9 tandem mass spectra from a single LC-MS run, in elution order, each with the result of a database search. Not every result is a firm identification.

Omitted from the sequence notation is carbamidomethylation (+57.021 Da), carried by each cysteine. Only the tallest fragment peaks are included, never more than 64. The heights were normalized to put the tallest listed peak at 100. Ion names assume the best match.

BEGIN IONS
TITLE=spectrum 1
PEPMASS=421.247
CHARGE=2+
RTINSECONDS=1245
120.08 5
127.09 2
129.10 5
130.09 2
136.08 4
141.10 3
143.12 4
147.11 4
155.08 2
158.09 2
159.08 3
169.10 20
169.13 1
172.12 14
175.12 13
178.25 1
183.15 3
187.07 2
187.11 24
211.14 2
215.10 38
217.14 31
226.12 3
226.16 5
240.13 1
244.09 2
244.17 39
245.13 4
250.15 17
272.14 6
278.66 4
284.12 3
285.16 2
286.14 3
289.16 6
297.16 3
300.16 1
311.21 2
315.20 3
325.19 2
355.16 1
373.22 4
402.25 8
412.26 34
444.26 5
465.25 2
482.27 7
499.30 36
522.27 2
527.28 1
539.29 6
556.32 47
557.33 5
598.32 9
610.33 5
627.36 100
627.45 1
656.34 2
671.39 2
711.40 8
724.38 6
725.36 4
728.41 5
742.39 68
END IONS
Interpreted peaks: y1+ +R (175.12); y3+ +PT (373.22); y4+ +A (444.26); y6+ +NL (671.39); y7+ +G (728.41); b3+ +LGN (285.16); y1-NH3+ (158.09); a2+ (143.12)
Peptide candidates:
1) LGNLAPTR, 80%
Neutral mass: 840.479 Da
Probably mixed in: VDAGPLNR, charge 2, m/z 421.23; its peaks: b2+ (215.10); b3+ (286.14); y2+ (289.16); y3+ (402.25); y4+ (499.30); y5+ (556.32); y6+ (627.36); y7+ (742.39)

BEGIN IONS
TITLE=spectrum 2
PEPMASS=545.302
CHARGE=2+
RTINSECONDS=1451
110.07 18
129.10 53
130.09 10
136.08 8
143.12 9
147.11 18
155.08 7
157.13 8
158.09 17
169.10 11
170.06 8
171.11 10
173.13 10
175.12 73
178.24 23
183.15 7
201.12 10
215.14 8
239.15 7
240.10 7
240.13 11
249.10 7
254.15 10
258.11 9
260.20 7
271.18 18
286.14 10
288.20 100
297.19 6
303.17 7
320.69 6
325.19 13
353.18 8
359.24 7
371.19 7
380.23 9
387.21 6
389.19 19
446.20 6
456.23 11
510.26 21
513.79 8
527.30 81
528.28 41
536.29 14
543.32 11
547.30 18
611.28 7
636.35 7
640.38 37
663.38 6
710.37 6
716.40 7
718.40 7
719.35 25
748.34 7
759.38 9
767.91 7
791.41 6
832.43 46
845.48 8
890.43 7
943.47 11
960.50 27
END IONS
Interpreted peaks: none
Peptide candidates: none found
Neutral mass: 1088.589 Da

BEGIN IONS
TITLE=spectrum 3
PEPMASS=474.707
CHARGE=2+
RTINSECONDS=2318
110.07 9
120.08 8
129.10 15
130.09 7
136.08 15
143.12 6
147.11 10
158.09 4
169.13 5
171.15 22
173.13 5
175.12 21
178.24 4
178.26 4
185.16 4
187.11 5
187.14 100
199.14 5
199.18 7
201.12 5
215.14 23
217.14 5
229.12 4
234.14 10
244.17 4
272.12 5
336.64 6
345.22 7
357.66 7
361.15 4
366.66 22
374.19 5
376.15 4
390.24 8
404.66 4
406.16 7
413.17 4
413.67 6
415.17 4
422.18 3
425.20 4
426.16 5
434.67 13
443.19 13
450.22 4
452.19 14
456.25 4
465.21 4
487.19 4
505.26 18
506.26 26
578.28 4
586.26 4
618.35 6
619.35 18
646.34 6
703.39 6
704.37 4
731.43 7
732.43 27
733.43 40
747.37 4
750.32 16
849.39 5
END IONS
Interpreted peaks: none
Peptide candidates: no peptide assigned
Neutral mass: 947.399 Da

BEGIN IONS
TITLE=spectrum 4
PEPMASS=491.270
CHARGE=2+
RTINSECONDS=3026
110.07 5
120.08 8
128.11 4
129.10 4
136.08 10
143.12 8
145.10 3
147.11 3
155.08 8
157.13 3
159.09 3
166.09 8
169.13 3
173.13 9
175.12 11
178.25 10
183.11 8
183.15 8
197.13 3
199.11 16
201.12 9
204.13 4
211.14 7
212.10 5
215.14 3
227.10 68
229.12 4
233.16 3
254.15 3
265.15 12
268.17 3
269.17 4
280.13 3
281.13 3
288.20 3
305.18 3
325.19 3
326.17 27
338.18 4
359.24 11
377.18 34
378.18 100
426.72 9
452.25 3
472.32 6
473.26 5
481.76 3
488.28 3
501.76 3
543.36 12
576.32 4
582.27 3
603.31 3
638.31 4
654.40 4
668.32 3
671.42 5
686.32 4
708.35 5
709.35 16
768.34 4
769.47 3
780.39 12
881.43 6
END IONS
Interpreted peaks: none
Peptide candidates: unassigned
Neutral mass: 980.525 Da

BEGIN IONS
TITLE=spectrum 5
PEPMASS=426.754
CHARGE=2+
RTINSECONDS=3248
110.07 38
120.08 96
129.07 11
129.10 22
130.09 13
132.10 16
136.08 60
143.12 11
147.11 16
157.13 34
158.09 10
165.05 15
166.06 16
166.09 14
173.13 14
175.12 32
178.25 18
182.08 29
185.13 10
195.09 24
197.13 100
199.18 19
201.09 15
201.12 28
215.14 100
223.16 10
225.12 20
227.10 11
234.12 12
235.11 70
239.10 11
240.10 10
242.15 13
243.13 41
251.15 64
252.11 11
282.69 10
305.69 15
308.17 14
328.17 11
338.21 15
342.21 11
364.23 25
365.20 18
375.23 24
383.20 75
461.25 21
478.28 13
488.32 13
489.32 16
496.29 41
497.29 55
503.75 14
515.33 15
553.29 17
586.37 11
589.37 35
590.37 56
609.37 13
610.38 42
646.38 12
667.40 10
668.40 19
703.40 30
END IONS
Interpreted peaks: y1+ +I (132.10); y4+ +HGG (383.20); y5+ +L (496.29); y6+ +I (609.37); b2+ +EL (243.13); y4-H2O+ (365.20); b2-H2O+ (225.12); b3-H2O+ (338.21); a2+ (215.14); int(HGG) (252.11); int(LHG) (308.17); int(ILH) (364.23); immonium H (110.07); y6+ 13C (610.38)
Peptide candidates:
1) ELILHGGI via the M+1 peak, 75%
Neutral mass: 851.493 Da (M+1 peak)

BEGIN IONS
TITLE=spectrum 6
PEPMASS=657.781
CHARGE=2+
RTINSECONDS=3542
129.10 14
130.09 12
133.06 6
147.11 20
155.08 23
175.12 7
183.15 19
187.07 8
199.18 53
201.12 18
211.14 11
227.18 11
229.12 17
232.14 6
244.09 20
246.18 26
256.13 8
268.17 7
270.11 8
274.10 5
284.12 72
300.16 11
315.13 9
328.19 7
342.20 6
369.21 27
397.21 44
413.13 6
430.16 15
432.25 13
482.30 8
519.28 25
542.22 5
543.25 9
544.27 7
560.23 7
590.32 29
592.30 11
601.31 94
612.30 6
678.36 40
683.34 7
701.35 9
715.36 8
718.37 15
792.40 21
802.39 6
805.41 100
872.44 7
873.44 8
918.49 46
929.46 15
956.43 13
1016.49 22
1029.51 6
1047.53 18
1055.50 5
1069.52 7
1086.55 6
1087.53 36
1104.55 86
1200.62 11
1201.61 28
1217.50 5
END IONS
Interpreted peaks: y1+ +K (147.11); y10+ (1217.50); b2+ +PG (155.08); b3+ +D (270.11); y1-H2O+ (129.10); y1-NH3+ (130.09)
Peptide candidates:
1) PGDMQETMMFK, 50%
Neutral mass: 1313.547 Da

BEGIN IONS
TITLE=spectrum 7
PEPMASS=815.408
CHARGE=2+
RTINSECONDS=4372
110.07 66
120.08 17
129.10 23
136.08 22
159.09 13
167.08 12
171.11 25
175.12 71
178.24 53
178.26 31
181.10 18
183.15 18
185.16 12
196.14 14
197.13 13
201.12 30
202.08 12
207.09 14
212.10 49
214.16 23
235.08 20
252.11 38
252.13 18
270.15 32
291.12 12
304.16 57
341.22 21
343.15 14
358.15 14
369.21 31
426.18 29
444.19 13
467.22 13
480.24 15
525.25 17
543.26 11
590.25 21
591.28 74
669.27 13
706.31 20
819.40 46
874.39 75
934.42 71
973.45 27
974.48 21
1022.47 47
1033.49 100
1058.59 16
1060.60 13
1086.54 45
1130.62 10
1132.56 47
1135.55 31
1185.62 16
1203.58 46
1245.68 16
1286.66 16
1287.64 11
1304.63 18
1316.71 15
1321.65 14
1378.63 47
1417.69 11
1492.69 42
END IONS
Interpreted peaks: y1+ +R (175.12); y6+ (591.28); y7+ +D (706.31); y8+ +L (819.40); y9+ +D (934.42); y10+ +V (1033.49); y11+ +V (1132.56); y12+ +A (1203.58); y13+ +T (1304.63); y13-NH3+ (1287.64); b5-H2O+ (480.24); b11-H2O+ (1135.55); a2+ (201.12); int(PTA-H2O) (252.13); int(PTA) (270.15); int(PTAV) (369.21)
Peptide candidates:
1) DIPTAVVDLDNSGASR, 99%
Mods: none
Theoretical neutral mass: 1628.8006 Da
Explained intensity: 36%
Neutral mass: 1628.801 Da

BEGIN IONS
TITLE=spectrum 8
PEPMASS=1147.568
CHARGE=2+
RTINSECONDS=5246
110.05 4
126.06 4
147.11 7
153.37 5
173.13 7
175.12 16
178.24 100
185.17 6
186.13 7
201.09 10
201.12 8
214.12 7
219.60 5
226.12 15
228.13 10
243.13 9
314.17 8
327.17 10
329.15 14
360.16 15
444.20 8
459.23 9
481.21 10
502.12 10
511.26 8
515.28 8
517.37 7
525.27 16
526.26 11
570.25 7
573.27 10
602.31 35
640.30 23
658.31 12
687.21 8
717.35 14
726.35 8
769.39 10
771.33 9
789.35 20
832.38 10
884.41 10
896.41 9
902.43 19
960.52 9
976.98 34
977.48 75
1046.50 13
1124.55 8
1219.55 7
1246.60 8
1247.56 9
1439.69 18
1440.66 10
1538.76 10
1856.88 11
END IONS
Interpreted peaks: none
Peptide candidates: no confident match
Neutral mass: 2293.121 Da

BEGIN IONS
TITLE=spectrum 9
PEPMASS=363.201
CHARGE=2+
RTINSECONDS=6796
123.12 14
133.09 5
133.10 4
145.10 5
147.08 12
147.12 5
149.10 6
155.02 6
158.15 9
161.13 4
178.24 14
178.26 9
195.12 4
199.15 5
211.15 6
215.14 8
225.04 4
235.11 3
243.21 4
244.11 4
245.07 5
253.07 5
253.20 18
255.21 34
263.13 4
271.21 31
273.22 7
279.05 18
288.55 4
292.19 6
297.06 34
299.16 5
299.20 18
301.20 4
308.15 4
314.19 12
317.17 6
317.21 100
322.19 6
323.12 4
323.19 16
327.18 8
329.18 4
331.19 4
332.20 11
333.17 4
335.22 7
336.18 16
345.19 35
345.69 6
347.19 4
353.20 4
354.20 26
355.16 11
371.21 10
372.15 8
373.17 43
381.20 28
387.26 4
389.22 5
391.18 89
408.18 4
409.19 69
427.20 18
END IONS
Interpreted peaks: none
Peptide candidates: unknown
Neutral mass: 724.387 Da

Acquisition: Species sampled: Moorella thermoacetica ATCC 39073. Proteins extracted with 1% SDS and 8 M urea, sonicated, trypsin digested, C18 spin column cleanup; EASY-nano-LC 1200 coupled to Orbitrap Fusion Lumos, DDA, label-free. Sample details: strain: ATCC 39073. The digesting enzyme was trypsin. The measurements used Orbitrap Fusion Lumos as the mass spectrometer and HCD for fragmentation.